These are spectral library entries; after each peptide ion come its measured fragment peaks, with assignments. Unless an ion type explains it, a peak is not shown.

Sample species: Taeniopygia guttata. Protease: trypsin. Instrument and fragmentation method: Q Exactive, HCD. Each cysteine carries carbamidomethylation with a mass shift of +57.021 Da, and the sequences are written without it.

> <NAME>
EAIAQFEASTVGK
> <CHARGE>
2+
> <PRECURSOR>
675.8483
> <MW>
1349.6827
# peak_mz,Intensity,annotation
101.07,171,Imm-Q
173.09,226,a2
185.13,174,int AI
200.10,260,int AQ
201.09,1000,b2
204.13,130,y2
296.16,146,b3-H2O
314.17,172,b3
562.32,213,y6
838.43,563,y8
949.46,148,y9-NH3
966.49,142,y9
1037.52,489,y10
//
Match probability: 0.99